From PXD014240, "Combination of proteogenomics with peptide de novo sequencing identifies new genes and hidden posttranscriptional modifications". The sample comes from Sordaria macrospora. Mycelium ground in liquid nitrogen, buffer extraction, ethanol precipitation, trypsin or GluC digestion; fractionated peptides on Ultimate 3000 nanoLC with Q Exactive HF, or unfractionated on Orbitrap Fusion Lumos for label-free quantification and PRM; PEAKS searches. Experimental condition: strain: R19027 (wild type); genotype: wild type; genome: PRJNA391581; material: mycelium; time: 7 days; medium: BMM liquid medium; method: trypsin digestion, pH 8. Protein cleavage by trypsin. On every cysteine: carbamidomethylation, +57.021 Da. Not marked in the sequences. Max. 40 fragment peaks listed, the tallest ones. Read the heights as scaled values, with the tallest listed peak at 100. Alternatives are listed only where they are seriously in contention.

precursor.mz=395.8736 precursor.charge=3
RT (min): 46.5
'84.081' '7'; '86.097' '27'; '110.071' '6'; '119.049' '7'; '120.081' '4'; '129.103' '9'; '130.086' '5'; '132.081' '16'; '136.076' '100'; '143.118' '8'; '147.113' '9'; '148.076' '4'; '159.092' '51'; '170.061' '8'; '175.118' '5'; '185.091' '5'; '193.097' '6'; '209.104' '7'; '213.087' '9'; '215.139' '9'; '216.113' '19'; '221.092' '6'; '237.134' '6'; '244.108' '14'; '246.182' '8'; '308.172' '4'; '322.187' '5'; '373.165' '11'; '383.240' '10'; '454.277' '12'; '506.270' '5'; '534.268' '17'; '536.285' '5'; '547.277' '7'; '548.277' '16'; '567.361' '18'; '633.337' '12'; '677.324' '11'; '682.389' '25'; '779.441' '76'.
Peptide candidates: {"YGWPDLAHVK": "99%"}
Mods: none | Calculated mass: 1184.5978 Da | Precursor mass error: +0.9 ppm | Backbone bonds with an ion: 8 of 9 | Precursor neutral mass: 1184.599 Da | Residues whose order the peaks leave open: Y1-G2
Explained peaks: y1 +K at 147.113; y2 +V at 246.182; y3 +H at 383.240; y4 +A at 454.277; y5 +L at 567.361; y6 +D at 682.389; y7 +P at 779.441; b2 +YG at 221.092; y1-H2O at 129.103; y1-NH3 at 130.086; a2 at 193.097; int PD-CO at 185.091; int AH at 209.104; int PD at 213.087; int GW-CO at 216.113; int HV at 237.134; int GW at 244.108; int AHV at 308.172; int LAH at 322.187; int PDLAH at 534.268; int PDLAHV at 633.337; immonium K-NH3 at 84.081; immonium L/I at 86.097; immonium H at 110.071; immonium Y at 136.076; immonium W at 159.092